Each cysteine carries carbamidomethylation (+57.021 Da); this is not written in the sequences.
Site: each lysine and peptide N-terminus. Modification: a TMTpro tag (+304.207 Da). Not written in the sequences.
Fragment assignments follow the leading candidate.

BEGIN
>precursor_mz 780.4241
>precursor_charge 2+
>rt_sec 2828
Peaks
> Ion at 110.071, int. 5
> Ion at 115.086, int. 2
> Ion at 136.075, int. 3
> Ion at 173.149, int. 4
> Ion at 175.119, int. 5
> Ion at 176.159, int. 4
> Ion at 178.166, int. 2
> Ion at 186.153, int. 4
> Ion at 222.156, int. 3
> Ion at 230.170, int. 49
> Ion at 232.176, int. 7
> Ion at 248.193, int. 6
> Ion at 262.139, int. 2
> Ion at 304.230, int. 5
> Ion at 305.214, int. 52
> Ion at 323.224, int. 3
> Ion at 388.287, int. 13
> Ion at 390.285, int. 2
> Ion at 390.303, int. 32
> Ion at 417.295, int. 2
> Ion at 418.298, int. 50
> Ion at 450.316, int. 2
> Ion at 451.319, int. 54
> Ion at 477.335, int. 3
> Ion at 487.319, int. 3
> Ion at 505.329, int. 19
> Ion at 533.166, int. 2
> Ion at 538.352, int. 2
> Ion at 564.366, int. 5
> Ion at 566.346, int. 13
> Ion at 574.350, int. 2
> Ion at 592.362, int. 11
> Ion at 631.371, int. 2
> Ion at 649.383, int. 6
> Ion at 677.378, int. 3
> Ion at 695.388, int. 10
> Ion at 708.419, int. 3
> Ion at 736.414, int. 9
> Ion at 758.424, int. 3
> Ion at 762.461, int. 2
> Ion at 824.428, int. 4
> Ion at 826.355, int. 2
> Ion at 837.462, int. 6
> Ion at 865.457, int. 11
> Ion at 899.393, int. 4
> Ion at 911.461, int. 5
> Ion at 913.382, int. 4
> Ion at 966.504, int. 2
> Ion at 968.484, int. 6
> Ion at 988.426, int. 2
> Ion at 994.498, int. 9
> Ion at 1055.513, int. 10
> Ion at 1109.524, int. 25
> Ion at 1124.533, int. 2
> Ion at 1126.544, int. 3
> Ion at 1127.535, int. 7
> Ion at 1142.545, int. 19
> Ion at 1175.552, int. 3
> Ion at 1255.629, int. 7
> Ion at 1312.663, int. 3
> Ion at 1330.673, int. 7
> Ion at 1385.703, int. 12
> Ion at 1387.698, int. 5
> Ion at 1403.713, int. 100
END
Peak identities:
451.32	y(1) +K
566.35	y(2) +D
695.39	y(3) +E
824.43	y(4) +E
911.46	y(5) +S
968.48	y(6) +G
1055.51	y(7) +S
1142.55	y(8) +S
418.30	b(1) +L
505.33	b(2) +S
592.36	b(3) +S
649.38	b(4) +G
736.41	b(5) +S
865.46	b(6) +E
994.50	b(7) +E
1109.52	b(8) +D
677.38	y(3)-H2O
1124.53	y(8)-H2O
487.32	b(2)-H2O
574.35	b(3)-H2O
631.37	b(4)-H2O
390.30	a(1)
477.34	a(2)
564.37	a(3)
708.42	a(5)
837.46	a(6)
966.50	a(7)
305.21	intact tag
Putative IDs:
  LSSGSEEDK - near certain, 99%
Mods: only the fixed ones
Elemental formula: C53[13C]14H112N12[15N]4O25
Calculated mass: 1558.8336 Da
Mass error: +0.1 ppm
Intensity explained: 56%
Precursor neutral mass: 1558.834 Da
Order not fixed by the main ion series: none

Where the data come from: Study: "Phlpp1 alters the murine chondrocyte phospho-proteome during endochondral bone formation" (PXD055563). The sample analysed here came from Mus musculus. Conditions of this sample: material: chondrocytes; extract: total protein (unenriched); fraction: 10. The peptides result from digestion with trypsin. The instrument used was Orbitrap Fusion Lumos.